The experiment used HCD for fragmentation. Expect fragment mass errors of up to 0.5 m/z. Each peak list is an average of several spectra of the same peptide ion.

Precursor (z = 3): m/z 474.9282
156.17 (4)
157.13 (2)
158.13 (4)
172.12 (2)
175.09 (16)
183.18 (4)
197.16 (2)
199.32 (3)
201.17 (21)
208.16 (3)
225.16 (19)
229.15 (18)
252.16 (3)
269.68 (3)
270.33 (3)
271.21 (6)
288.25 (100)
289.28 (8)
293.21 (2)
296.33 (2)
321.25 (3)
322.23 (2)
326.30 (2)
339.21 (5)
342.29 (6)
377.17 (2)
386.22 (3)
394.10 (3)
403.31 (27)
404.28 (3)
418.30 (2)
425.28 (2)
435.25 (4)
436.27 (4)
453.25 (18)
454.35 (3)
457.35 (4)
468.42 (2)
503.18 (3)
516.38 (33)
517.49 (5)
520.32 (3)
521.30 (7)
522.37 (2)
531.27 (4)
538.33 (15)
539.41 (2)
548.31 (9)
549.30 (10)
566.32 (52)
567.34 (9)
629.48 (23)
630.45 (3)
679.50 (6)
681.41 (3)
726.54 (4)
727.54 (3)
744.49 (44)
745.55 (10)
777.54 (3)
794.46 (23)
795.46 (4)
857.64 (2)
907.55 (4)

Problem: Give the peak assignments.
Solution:
- 158.13: y1-NH3
- 175.09: y1
- 197.16: a2
- 225.16: b2
- 271.21: y2-NH3
- 288.25: y2
- 339.21: b3
- 386.22: y3-NH3
- 403.31: y3
- 404.28: y3 isotope
- 435.25: b5-H2O
- 453.25: b5
- 516.38: y4
- 517.49: y4 isotope
- 538.33: a6
- 548.31: b6-H2O
- 549.30: b6-NH3
- 566.32: b6
- 567.34: b6 isotope
- 629.48: y5
- 630.45: y5 isotope
- 679.50: b7
- 744.49: y6
- 745.55: y6 isotope
- 794.46: b8
- 795.46: b8 isotope
- 857.64: y7
- 907.55: b9

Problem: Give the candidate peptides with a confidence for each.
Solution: SHNGGLIDLLDLR
Reliability: 99%
Alternatives: none

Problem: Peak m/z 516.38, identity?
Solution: The peak at m/z 516.38 is y4: the last 4 residues (LDLR), charge 1+.

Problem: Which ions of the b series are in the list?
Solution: b2, b3, b5, b6, b7, b8 and b9.

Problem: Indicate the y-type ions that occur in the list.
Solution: y1, y2, y3, y4, y5, y6 and y7.